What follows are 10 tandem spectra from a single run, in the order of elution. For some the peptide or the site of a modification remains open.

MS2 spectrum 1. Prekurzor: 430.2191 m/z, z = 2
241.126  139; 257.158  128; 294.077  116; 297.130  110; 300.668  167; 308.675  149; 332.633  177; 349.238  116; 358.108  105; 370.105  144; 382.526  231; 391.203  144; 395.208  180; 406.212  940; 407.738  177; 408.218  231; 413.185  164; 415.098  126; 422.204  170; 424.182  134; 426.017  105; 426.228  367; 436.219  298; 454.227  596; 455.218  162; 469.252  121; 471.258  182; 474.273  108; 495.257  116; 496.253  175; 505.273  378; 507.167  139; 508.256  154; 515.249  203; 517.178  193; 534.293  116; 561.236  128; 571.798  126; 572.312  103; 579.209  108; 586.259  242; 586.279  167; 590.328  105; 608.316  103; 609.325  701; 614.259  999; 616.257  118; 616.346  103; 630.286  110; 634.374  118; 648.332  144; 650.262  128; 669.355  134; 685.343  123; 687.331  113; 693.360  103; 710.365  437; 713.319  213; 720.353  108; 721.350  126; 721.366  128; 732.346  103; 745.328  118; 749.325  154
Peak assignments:
- b5, 614.259
- y3, 406.212
- b4, 454.227
- y4, 505.273
- b4-H2O, 436.219
- a5, 586.259
- b6, 713.319
- y5-NH3(2+), 308.675
- y5-NH3, 616.346
Matches:
1. (-17.03)-QDKVC(+57.02)VK 85%
Mass error: -3.8 ppm; Intensity explained: 31%; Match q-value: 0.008; Precursor neutral mass: 858.424 Da

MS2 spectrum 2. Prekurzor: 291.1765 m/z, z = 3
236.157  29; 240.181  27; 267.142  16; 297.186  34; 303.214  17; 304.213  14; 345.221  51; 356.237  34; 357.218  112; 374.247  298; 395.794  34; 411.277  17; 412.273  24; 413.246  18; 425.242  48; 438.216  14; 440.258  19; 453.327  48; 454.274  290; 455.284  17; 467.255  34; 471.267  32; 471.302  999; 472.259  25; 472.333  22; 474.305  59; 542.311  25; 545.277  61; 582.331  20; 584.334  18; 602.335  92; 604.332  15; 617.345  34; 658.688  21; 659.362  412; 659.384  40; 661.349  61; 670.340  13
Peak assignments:
- y4, 471.302
- y6, 659.362
- y3, 374.247
- y4-NH3, 454.274
- y3-NH3, 357.218
- y5, 602.335
- y3-H2O, 356.237
- y4(2+), 236.157
- y2, 303.214
Matches:
1. LVGMPAKR 99%
Mass error: -3.7 ppm; Intensity explained: 73%; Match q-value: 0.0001; Precursor neutral mass: 870.508 Da

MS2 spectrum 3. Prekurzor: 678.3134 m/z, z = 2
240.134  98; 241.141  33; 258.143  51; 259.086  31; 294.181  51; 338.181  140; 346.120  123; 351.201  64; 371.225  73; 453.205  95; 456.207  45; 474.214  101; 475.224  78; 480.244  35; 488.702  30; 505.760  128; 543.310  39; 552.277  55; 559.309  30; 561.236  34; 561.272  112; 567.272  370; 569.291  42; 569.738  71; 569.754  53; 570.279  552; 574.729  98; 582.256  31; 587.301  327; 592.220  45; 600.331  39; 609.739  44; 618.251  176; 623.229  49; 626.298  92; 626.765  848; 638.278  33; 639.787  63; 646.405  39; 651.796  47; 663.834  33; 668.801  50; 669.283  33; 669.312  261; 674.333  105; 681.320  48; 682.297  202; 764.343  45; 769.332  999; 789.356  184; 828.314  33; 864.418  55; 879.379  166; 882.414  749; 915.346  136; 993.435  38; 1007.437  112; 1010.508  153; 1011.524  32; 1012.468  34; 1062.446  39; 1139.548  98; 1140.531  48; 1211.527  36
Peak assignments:
- y7, 769.332
- y8, 882.414
- y10(2+), 570.279
- y5, 567.272
- b5, 587.301
- p-H2O(2+), 669.312
- y6, 682.297
- b7, 789.356
- y9, 1010.508
- y9(2+), 505.760
- b3, 346.120
- y10-H2O(2+), 561.272
- b6, 674.333
- b4, 474.214
- EK-H2O internal, 240.134
- y10, 1139.548
- y11-NH3(2+), 626.298
- EKI internal, 371.225
- y3, 351.201
- y8-H2O, 864.418
- EK internal, 258.143
- y2, 294.181
- b4-H2O, 456.207
- b5-H2O, 569.291
- b10, 1062.446
- y4, 480.244
Matches:
1. SEEKISDSEGFK 99%
Mass error: -9.6 ppm; Intensity explained: 63%; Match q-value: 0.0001; Precursor neutral mass: 1354.612 Da

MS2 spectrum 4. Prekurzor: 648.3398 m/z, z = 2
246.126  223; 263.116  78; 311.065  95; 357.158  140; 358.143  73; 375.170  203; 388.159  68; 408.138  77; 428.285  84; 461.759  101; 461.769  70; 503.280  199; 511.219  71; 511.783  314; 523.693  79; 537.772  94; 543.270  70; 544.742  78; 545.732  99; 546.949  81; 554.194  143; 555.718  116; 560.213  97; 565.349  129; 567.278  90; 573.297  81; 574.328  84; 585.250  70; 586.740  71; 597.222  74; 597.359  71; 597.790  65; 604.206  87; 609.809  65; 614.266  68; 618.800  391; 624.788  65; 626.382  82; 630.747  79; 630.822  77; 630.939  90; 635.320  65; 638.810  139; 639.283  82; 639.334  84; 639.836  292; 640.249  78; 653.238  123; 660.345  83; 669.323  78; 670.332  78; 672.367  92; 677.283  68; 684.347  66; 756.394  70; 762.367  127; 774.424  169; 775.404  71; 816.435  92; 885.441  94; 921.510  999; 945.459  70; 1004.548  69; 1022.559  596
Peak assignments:
- y9, 921.510
- y10, 1022.559
- y10(2+), 511.783
- a2, 246.126
- b3, 375.170
- b3-H2O, 357.158
- y5, 565.349
- y4, 428.285
- p-H2O(2+), 639.334
- y10-H2O, 1004.548
Matches:
1. C(+57.02)ITPTGTHPLAK 90%
Mass error: -4.1 ppm; Intensity explained: 35%; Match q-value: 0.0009; Precursor neutral mass: 1294.665 Da

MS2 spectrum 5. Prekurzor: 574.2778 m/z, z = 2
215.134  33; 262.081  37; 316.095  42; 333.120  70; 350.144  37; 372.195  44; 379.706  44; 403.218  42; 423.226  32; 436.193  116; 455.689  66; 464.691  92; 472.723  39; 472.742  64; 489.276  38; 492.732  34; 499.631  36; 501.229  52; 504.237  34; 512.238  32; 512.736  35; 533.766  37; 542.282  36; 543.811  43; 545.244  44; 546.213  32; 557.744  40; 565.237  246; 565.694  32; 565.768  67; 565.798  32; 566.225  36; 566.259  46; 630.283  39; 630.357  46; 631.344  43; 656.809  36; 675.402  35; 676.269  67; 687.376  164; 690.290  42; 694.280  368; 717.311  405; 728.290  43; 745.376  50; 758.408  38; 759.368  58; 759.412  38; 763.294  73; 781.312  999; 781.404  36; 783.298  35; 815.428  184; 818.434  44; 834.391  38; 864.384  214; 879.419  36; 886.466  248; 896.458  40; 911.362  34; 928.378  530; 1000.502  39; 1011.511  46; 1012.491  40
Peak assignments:
- y8, 886.466
- y7, 815.428
- y6, 687.376
- b3, 333.120
- p-NH3(2+), 565.768
- y5, 630.357
- b7-NH3, 728.290
- b3-NH3, 316.095
- y3, 403.218
- y9, 1000.502
- b2, 262.081
Matches:
1. M(+15.99)NAQGNLDLR 99%
Mass error: -3.6 ppm; Intensity explained: 17%; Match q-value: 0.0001; Precursor neutral mass: 1146.541 Da
Probable second peptide in the scan: GYFSEEM(+15.99)NR (2+), giving y3 436.193, y4 565.237, y5 694.280, y6 781.312, y7 928.378

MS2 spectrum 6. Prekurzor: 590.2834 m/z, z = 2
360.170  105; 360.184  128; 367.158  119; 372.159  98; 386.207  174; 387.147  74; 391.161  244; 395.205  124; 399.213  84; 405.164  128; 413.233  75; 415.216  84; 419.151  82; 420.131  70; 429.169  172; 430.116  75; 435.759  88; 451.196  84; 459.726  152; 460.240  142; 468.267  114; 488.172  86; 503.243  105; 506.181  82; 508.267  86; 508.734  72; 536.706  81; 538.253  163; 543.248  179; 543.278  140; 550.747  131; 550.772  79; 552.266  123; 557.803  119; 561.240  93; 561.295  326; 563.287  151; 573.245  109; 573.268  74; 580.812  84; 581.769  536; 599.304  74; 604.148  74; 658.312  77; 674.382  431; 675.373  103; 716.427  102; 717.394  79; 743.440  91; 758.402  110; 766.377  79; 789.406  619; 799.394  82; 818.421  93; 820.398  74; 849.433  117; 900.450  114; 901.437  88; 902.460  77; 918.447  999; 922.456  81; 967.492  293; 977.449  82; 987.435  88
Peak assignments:
- y7, 918.447
- y6, 789.406
- p-NH3(2+), 581.769
- y5, 674.382
- y4, 561.295
- b3, 391.161
- y7(2+), 459.726
- y4-H2O, 543.278
- y6(2+), 395.205
- b8-H2O, 987.435
- b4-H2O, 488.172
- b4, 506.181
Matches:
1. NFEDLEKER 99%
Mass error: -3.8 ppm; Intensity explained: 41%; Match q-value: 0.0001; Precursor neutral mass: 1178.552 Da

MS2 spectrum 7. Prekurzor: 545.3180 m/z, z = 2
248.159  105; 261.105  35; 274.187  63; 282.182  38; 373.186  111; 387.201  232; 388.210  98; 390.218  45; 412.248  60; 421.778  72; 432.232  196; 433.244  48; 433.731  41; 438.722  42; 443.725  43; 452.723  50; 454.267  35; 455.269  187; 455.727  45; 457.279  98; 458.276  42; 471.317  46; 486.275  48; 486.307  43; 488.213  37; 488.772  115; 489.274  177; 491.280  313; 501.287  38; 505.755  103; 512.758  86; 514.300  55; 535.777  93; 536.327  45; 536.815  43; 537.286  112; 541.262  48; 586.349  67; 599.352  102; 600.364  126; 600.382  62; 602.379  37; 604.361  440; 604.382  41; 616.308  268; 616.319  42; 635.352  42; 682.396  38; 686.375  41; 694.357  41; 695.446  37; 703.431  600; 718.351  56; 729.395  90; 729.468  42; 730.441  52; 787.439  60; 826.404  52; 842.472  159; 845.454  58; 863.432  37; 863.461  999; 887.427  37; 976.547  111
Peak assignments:
- y7, 863.461
- y6, 703.431
- y5, 604.361
- y4, 491.280
- b3, 387.201
- y7(2+), 432.232
- b7, 842.472
- y8(2+), 488.772
- LC(+57.02)V internal, 373.186
- y8, 976.547
- y2, 248.159
- b5, 599.352
- y5-H2O, 586.349
- y7-H2O, 845.454
- b4, 486.275
- a4, 458.276
Matches:
1. LLC(+57.02)VIKDTK 99%
Mass error: -4.5 ppm; Intensity explained: 54%; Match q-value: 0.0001; Precursor neutral mass: 1088.621 Da

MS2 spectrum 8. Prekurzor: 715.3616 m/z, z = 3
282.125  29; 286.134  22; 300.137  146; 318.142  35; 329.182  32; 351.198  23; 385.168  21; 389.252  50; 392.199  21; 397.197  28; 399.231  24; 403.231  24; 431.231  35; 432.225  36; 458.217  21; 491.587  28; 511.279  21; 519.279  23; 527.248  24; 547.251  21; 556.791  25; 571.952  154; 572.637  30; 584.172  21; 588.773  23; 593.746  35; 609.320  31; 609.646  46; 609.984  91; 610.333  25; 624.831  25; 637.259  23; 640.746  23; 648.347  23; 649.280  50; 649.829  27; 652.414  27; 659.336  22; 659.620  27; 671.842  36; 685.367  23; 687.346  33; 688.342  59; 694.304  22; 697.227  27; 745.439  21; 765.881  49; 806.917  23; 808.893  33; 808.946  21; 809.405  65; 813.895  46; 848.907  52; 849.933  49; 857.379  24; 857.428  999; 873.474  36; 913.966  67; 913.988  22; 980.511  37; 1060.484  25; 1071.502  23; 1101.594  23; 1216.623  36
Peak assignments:
- y16(2+), 857.428
- b3-H2O, 300.137
- y17(3+) isotope, 609.984
- y17(2+), 913.966
- y16-NH3(2+), 848.907
- y17(3+), 609.646
- b3, 318.142
- b4, 431.231
- y15(2+), 808.893
- y12(2+), 687.346
- y11-H2O(2+), 649.829
Matches:
1. VSMLPSGVGPEYAERPEVAR 60%
Precursor neutral mass: 2143.063 Da

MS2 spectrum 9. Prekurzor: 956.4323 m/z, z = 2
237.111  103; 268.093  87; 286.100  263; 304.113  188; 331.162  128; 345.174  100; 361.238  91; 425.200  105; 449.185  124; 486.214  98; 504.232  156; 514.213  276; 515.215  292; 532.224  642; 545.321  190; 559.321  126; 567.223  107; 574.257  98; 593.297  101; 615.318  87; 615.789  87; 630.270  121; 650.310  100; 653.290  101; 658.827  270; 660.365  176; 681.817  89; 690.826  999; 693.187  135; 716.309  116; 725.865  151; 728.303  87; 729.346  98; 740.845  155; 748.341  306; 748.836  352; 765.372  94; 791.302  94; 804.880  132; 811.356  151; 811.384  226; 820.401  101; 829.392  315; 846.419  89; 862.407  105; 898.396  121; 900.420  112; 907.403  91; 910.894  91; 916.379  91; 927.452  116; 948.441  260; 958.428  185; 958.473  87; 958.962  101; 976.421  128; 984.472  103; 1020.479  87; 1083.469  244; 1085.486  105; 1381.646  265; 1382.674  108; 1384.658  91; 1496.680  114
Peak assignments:
- y12(2+), 690.826
- b5, 532.224
- y13(2+) isotope, 748.836
- b8, 829.392
- y13(2+), 748.341
- b5-H2O, 514.213
- y12-CH4SO(2+), 658.827
- b3-H2O, 286.100
- y9, 1083.469
- b8-H2O, 811.384
- b3, 304.113
- y6, 660.365
- a5, 504.232
- y14(2+), 804.880
- b9, 976.421
- y5, 559.321
- b7, 716.309
- y12-H2O(2+), 681.817
Matches:
1. DSTLDPSLM(+15.99)EM(+15.99)TEAALR 99%
Mass error: -5.3 ppm; Intensity explained: 48%; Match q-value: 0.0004; Precursor neutral mass: 1910.850 Da

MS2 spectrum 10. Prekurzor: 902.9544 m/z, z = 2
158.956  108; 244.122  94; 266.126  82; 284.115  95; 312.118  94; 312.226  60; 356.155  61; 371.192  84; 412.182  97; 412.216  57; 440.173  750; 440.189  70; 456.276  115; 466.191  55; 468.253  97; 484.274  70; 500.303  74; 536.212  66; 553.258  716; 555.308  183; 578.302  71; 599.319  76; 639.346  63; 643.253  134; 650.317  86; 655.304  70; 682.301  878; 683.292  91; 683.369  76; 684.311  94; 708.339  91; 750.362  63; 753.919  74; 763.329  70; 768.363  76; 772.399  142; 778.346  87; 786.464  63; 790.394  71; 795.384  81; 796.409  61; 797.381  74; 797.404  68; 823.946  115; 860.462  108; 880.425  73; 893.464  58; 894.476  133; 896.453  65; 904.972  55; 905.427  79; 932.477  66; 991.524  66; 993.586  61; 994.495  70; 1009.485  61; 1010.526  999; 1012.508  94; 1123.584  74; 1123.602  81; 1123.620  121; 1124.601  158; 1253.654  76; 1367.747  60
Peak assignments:
- y9, 1010.526
- b6, 682.301
- b4, 440.173
- b5, 553.258
- a4, 412.182
- b3, 312.118
- b7-NH3, 778.346
- QLE internal, 371.192
- b7, 795.384
- y10, 1123.602
- y12(2+), 683.369
- QLEL internal, 484.274
- y8-NH3, 896.453
- y6-NH3, 639.346
- y4-NH3, 412.216
Matches:
1. (-17.03)-QEAQLELPEQQVGQPK 90%
Mass error: -3.3 ppm; Intensity explained: 50%; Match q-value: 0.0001; Precursor neutral mass: 1803.894 Da

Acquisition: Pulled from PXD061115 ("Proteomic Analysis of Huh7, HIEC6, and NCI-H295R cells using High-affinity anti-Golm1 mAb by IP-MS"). The sample comes from Homo sapiens. Conditions of this sample: strain: HIEC-6; treatment: anti-Golm1 (GP73) antibody pull-down; extract: immunoprecipitation. Protease: trypsin. Spectra were acquired on Bruker Daltonics timsTOF series.